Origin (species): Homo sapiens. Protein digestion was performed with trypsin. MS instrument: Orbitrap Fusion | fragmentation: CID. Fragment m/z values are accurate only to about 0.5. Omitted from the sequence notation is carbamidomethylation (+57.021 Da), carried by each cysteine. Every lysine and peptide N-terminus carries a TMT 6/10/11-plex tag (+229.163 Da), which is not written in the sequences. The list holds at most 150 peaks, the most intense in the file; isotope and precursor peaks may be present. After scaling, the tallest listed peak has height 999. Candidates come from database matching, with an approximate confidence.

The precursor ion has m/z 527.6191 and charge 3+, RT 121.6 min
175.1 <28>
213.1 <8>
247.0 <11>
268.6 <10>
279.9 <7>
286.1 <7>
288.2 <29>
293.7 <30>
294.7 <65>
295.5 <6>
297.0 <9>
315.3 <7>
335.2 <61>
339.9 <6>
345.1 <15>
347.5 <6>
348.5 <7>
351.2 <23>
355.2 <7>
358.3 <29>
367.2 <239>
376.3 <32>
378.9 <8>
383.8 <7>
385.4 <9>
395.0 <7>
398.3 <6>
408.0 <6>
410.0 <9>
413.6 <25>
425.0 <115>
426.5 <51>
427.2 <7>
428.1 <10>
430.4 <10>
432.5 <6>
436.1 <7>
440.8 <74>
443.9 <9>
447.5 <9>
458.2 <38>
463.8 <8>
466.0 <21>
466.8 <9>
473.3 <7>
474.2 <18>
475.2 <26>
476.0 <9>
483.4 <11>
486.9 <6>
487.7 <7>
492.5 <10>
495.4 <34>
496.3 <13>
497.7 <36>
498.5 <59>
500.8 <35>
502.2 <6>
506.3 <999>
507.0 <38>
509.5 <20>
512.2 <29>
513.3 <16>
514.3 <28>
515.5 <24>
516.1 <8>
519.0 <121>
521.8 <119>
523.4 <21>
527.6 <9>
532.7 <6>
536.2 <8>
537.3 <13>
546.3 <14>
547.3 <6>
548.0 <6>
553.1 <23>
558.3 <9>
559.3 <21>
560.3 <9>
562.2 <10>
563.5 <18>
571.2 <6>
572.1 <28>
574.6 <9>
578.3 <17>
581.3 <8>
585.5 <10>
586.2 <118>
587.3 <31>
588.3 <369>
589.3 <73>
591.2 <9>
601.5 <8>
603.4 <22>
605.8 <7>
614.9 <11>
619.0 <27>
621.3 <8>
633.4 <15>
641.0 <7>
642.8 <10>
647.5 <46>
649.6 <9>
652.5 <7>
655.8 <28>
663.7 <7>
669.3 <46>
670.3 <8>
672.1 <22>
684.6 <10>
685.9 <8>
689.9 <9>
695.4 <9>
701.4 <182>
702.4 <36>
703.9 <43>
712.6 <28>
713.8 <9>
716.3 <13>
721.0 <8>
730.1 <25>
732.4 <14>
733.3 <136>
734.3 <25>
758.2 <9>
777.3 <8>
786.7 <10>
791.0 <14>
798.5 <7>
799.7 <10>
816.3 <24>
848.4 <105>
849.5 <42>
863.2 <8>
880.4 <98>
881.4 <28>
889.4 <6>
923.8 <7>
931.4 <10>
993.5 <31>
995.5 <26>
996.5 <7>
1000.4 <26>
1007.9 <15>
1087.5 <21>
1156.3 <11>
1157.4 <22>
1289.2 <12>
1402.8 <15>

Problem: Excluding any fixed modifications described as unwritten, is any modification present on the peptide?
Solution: Yes, as follows: oxidation on M4.

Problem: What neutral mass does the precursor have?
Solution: M = (m/z − 1.00728) × 3 = 1579.835 Da.

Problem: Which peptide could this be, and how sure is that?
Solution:
1. DLQM(ox)FLYHLR 0.99

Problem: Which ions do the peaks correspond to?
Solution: y1 at 175.1, y2 at 288.2, y4++ at 294.7, y5++ at 351.2, b4++ at 367.2, y6++ at 425.0, b5++ at 440.8, b2 at 458.2, precursor-H2O+++ at 521.8, b3 at 586.2, b3 isotope at 587.3, y4 at 588.3, y4 isotope at 589.3, y9++ at 619.0, y5 at 701.4, y5 isotope at 702.4, b9++ at 703.9, b4 at 733.3, b4 isotope at 734.3, y6 at 848.4, y6 isotope at 849.5, b5 at 880.4, b5 isotope at 881.4, b6 at 993.5, y7 at 995.5, y7 isotope at 996.5

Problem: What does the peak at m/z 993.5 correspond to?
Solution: The annotation at m/z 993.5 is b6, which stands for the first 6 residues (DLQMFL), charge 1+.

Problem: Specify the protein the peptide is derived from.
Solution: Solute carrier family 12 member 7 (SLC12A7, Q9Y666), residues 894 to 903.

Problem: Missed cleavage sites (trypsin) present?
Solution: No site was missed.

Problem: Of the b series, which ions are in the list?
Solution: b2, b3, b4, b5, b6 and b9.